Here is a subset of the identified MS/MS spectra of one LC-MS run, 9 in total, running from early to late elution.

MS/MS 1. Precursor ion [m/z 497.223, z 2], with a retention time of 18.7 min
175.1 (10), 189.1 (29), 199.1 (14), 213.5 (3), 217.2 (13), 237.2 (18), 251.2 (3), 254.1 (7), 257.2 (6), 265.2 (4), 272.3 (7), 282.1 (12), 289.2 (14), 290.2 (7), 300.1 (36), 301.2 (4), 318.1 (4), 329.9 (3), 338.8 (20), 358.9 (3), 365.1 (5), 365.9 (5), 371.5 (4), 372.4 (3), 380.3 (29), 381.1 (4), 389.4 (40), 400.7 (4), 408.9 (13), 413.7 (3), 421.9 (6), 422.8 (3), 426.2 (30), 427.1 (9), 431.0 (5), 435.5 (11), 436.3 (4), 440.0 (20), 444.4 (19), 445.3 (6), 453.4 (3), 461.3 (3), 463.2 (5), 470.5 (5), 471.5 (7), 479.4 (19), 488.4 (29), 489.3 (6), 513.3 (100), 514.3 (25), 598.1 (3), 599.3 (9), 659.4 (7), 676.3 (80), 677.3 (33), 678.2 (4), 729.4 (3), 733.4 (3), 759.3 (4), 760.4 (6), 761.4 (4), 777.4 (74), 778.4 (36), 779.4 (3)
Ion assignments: {"175.1": "y1 +R", "289.2": "y2 +N", "426.2": "y3 +H", "513.3": "y4 +S", "257.2": "y4^2+", "676.3": "y5 +Y", "338.8": "y5^2+", "777.4": "y6 +T", "389.4": "y6^2+", "440.0": "y7^2+ +T", "217.2": "b2 +DT", "318.1": "b3 +T", "272.3": "y2-NH3", "659.4": "y5-NH3", "759.3": "y6-H2O", "760.4": "y6-NH3", "380.3": "y6-H2O^2+", "199.1": "b2-H2O", "300.1": "b3-H2O", "463.2": "b4-H2O", "189.1": "a2", "488.4": "prec-H2O^2+", "427.1": "y3 isotope", "514.3": "y4 isotope", "677.3": "y5 isotope", "761.4": "y6-NH3 isotope", "778.4": "y6 isotope"}
Best match: DTTYSHNR - 0.99
Order taken from the database: none

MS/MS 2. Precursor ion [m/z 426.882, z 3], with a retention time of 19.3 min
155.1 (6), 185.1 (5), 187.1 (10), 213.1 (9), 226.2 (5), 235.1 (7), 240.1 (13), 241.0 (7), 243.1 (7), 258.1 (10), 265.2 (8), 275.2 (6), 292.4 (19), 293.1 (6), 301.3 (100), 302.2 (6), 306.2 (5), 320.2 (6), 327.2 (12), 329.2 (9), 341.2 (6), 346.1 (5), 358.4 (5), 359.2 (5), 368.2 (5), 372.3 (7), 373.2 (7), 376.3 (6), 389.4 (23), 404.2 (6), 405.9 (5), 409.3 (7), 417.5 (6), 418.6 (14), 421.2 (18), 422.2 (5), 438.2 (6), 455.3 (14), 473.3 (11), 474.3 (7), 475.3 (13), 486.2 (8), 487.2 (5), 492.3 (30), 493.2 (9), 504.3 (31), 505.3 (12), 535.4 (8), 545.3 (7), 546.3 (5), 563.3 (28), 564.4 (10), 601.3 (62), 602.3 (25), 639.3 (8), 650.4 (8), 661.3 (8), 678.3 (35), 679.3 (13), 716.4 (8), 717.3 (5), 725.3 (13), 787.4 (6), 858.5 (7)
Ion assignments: {"275.2": "y2 +KK", "389.4": "y3 +N", "504.3": "y4 +D", "601.3": "y5 +P", "301.3": "y5^2+", "716.4": "y6 +D", "787.4": "y7 +A", "858.5": "y8 +A", "258.1": "b2 +KE", "421.2": "b3 +Y", "492.3": "b4 +A", "563.3": "b5 +A", "678.3": "b6 +D", "372.3": "y3-NH3", "486.2": "y4-H2O", "292.4": "y5-H2O^2+", "240.1": "b2-H2O", "404.2": "b3-NH3", "475.3": "b4-NH3", "545.3": "b5-H2O", "661.3": "b6-NH3", "422.2": "b3 isotope", "493.2": "b4 isotope", "505.3": "y4 isotope", "564.4": "b5 isotope", "602.3": "y5 isotope", "679.3": "b6 isotope"}
Best match: KEYAADPDNKK - 0.99
Order taken from the database: K1-E2

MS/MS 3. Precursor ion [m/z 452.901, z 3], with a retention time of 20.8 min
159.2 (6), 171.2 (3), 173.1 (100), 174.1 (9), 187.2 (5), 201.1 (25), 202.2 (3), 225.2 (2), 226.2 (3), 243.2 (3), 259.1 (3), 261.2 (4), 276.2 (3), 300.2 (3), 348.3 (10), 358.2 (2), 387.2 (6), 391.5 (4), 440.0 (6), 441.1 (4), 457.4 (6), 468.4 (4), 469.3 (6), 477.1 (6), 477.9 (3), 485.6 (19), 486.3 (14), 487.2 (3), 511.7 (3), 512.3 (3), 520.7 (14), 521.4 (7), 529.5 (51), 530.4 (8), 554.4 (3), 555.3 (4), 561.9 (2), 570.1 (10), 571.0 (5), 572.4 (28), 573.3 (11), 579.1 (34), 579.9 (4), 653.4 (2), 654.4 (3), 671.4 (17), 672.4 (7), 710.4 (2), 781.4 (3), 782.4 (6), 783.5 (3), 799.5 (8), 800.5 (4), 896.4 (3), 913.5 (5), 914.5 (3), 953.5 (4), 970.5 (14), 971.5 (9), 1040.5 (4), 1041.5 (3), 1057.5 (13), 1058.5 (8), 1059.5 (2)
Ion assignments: {"261.2": "y2 +NK", "348.3": "y3 +S", "572.4": "y5 +SH", "671.4": "y6 +V", "799.5": "y7 +Q", "913.5": "y8 +N", "457.4": "y8^2+", "970.5": "y9 +G", "485.6": "y9^2+", "1057.5": "y10 +S", "529.5": "y10^2+", "579.1": "y11^2+ +V", "201.1": "b2 +TV", "300.2": "b3 +V", "387.2": "b4 +S", "554.4": "y5-H2O", "555.3": "y5-NH3", "653.4": "y6-H2O", "654.4": "y6-NH3", "781.4": "y7-H2O", "782.4": "y7-NH3", "896.4": "y8-NH3", "953.5": "y9-NH3", "1040.5": "y10-NH3", "173.1": "a2", "573.3": "y5 isotope", "672.4": "y6 isotope", "783.5": "y7-NH3 isotope", "800.5": "y7 isotope", "914.5": "y8 isotope", "971.5": "y9 isotope", "1041.5": "y10-NH3 isotope", "1058.5": "y10 isotope"}
Best match: TVVSGNQVSHSNK - 0.99
Order taken from the database: T1-V2, S9-H10, N12-K13

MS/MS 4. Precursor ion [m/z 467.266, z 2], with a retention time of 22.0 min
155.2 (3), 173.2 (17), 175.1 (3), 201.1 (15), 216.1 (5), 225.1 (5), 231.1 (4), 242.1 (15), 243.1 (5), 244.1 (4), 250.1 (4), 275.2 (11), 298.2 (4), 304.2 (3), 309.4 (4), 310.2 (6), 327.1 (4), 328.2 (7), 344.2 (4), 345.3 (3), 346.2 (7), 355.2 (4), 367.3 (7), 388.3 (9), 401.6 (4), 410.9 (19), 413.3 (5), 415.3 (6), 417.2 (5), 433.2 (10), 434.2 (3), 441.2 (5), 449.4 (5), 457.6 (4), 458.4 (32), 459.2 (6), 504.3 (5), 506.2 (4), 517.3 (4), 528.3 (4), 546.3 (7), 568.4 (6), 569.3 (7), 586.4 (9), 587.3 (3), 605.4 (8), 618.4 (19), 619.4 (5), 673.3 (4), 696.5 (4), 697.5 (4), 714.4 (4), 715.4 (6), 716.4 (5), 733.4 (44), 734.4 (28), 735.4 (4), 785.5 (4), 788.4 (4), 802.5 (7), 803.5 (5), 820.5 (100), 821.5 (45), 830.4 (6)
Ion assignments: {"275.2": "y2 +KK", "388.3": "y3 +I", "517.3": "y4 +E", "618.4": "y5 +T", "733.4": "y6 +D", "820.5": "y7 +S", "410.9": "y7^2+", "201.1": "b2 +LS", "417.2": "b4 +DT", "546.3": "b5 +E", "715.4": "y6-H2O", "802.5": "y7-H2O", "298.2": "b3-H2O", "528.3": "b5-H2O", "173.2": "a2", "458.4": "prec-H2O^2+", "619.4": "y5 isotope", "734.4": "y6 isotope", "821.5": "y7 isotope"}
Best match: LSDTEIKK - 0.99
Order taken from the database: none

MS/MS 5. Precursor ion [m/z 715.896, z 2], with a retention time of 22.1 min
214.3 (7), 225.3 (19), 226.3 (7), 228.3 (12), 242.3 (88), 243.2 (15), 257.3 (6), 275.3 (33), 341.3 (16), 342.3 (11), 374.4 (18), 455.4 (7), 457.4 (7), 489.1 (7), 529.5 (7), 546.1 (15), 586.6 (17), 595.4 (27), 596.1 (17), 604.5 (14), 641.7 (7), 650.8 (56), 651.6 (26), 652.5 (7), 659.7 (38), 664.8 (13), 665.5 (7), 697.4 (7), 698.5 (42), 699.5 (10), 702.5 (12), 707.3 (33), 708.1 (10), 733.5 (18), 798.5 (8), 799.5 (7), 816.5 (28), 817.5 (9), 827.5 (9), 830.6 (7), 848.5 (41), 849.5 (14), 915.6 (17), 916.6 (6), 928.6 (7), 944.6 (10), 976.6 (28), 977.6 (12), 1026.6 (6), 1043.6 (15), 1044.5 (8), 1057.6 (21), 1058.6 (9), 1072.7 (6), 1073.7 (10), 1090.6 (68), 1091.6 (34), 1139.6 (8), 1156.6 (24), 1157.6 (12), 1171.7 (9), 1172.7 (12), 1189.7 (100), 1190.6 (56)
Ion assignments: {"275.3": "y2 +KK", "374.4": "y3 +V", "604.5": "y5 +TE", "733.5": "y6 +E", "848.5": "y7 +D", "976.6": "y8 +K", "489.1": "y8^2+", "1090.6": "y9 +N", "546.1": "y9^2+", "1189.7": "y10 +V", "595.4": "y10^2+", "659.7": "y11^2+ +Q", "242.3": "b2 +IQ", "341.3": "b3 +V", "455.4": "b4 +N", "698.5": "b6 +KD", "827.5": "b7 +E", "928.6": "b8 +T", "1057.6": "b9 +E", "529.5": "b9^2+", "1156.6": "b10 +V", "257.3": "y2-H2O", "830.6": "y7-H2O", "1072.7": "y9-H2O", "1073.7": "y9-NH3", "1172.7": "y10-NH3", "225.3": "b2-NH3", "1139.6": "b10-NH3", "214.3": "a2", "707.3": "prec-H2O^2+", "699.5": "b6 isotope", "849.5": "y7 isotope", "977.6": "y8 isotope", "1058.6": "b9 isotope", "1091.6": "y9 isotope", "1157.6": "b10 isotope", "1190.6": "y10 isotope"}
Best match: IQVNKDETEVKK - 0.99
Order taken from the database: none

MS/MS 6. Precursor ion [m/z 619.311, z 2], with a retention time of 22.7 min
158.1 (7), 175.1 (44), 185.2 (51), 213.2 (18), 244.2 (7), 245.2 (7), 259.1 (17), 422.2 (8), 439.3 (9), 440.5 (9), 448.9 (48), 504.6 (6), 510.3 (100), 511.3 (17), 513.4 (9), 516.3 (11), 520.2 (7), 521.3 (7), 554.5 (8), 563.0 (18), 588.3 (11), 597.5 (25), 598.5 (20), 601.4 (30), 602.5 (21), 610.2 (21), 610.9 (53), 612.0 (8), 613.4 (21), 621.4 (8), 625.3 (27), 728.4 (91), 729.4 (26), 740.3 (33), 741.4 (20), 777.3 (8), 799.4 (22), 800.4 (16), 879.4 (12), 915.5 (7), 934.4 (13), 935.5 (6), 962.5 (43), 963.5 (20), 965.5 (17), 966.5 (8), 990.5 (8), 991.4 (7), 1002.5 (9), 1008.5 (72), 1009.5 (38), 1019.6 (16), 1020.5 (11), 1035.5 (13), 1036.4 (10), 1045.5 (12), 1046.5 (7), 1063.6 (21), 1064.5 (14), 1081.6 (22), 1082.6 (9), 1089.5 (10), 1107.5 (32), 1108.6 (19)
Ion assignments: {"175.1": "y1 +R", "439.3": "y3 +YT", "510.3": "y4 +A", "625.3": "y5 +D", "740.3": "y6 +D", "448.9": "y7^2+ +R", "513.4": "y8^2+ +E", "563.0": "y9^2+ +V", "213.2": "b2 +IV", "613.4": "b5 +ERD", "728.4": "b6 +D", "799.4": "b7 +A", "962.5": "b8 +Y", "1063.6": "b9 +T", "158.1": "y1-NH3", "259.1": "y2-NH3", "422.2": "y3-NH3", "1008.5": "y8-NH3", "1045.5": "b9-H2O", "185.2": "a2", "1035.5": "a9", "610.2": "prec-H2O^2+", "511.3": "y4 isotope", "729.4": "b6 isotope", "741.4": "y6 isotope", "963.5": "b8 isotope", "1009.5": "y8-NH3 isotope", "1064.5": "b9 isotope"}
Best match: IVERDDAYTR - 0.99
Order taken from the database: none

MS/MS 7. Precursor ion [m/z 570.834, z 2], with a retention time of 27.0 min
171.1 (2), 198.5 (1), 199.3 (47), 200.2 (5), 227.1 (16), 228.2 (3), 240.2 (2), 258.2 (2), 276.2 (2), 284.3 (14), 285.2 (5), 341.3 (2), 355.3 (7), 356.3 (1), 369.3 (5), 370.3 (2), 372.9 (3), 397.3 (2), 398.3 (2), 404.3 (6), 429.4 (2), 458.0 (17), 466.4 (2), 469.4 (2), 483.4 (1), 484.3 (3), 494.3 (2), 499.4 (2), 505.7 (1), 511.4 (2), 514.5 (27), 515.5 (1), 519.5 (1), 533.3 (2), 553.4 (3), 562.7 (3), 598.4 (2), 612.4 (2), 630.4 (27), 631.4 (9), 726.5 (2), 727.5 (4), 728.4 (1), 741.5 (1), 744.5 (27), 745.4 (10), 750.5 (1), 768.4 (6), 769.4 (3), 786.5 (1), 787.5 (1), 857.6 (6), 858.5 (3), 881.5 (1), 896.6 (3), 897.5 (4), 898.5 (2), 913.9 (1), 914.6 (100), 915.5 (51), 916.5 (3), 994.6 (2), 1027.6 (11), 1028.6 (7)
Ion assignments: {"404.3": "y3 +KEK", "630.4": "y5 +PE", "744.5": "y6 +N", "372.9": "y6^2+", "857.6": "y7 +I", "914.6": "y8 +G", "458.0": "y8^2+", "1027.6": "y9 +I", "514.5": "y9^2+", "227.1": "b2 +II", "284.3": "b3 +G", "511.4": "b5 +IN", "612.4": "y5-H2O", "726.5": "y6-H2O", "727.5": "y6-NH3", "896.6": "y8-H2O", "897.5": "y8-NH3", "199.3": "a2", "369.3": "a4", "631.4": "y5 isotope", "728.4": "y6-NH3 isotope", "745.4": "y6 isotope", "858.5": "y7 isotope", "898.5": "y8-NH3 isotope", "915.5": "y8 isotope", "1028.6": "y9 isotope"}
Best match: IIGINPEKEK - 0.99
Order taken from the database: P6-E7, K8-K10

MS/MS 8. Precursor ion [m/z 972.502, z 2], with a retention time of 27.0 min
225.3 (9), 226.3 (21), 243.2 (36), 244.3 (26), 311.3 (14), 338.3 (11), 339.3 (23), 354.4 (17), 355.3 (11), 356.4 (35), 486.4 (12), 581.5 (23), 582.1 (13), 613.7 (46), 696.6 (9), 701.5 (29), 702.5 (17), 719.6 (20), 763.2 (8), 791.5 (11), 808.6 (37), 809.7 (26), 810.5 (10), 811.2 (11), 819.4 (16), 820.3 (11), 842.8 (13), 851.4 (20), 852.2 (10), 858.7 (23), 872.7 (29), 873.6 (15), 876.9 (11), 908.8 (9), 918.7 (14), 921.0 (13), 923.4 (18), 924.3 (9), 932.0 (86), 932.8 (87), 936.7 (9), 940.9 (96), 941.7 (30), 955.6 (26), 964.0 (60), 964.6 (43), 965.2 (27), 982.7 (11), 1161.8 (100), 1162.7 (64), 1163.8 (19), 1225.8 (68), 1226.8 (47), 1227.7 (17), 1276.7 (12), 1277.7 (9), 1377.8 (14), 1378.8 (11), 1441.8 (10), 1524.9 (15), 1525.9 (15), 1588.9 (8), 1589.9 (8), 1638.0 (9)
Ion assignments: {"244.3": "y2 +PK", "872.7": "y7", "1225.8": "y10 +PQK", "613.7": "y10^2+", "1441.8": "y12 +TD", "1588.9": "y13 +F", "908.8": "y15^2+ +NI", "243.2": "b2 +QN", "356.4": "b3 +I", "719.6": "b6 +FTD", "982.7": "y8-H2O", "225.3": "b2-H2O", "338.3": "b3-H2O", "339.3": "b3-NH3", "486.4": "b4-NH3", "701.5": "b6-H2O", "226.3": "y2-H2O or b2-NH3", "873.6": "y7 isotope", "1226.8": "y10 isotope", "1589.9": "y13 isotope"}
Best match: QNIFTDPQKPM[Oxidation]RVEPK - 0.90
Order taken from the database: T5-D6, P7-K9, P10-E14, P15-K16

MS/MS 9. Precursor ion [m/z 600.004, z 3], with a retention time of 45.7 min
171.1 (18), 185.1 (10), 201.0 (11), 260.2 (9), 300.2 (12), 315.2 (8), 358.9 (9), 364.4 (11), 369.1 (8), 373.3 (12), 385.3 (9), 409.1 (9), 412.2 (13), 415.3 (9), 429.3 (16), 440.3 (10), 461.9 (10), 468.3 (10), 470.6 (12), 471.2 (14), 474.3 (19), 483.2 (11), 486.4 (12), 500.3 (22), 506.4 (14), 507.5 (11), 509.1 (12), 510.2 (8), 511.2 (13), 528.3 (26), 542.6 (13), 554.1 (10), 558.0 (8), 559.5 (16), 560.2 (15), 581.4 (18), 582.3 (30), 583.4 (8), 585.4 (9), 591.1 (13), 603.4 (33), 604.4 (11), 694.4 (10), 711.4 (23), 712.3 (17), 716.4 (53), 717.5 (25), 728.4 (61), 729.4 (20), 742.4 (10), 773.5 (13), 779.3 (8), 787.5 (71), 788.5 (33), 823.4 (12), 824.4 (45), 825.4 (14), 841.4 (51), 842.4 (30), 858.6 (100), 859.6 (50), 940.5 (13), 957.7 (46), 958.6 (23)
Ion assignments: {"260.2": "y2 +IK", "373.3": "y3 +L", "474.3": "y4 +T", "603.4": "y5 +E", "716.4": "y6 +L", "358.9": "y6^2+", "787.5": "y7 +A", "858.6": "y8 +A", "957.7": "y9 +V", "171.1": "b2 +VA", "300.2": "b3 +E", "528.3": "b5 +NN", "728.4": "b7 +AE", "841.4": "b8 +I", "940.5": "b9 +V", "506.4": "b10^2+ +A", "585.4": "y5-H2O", "511.2": "b5-NH3", "582.3": "b6-NH3", "711.4": "b7-NH3", "823.4": "b8-H2O", "461.9": "b9-H2O^2+", "500.3": "a5", "583.4": "b6-NH3 isotope", "604.4": "y5 isotope", "717.5": "y6 isotope", "729.4": "b7 isotope", "788.5": "y7 isotope", "842.4": "b8 isotope", "859.6": "y8 isotope", "958.6": "y9 isotope"}
Best match: VAENNAEIVAALETLIK - 0.99
Order taken from the database: V1-A2, A6-E7, I16-K17

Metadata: The protein sample was treated with trypsin for digestion. Fragmentation by HCD; spectra measured on Orbitrap Fusion Lumos. Fragment m/z values are accurate only to about 0.5.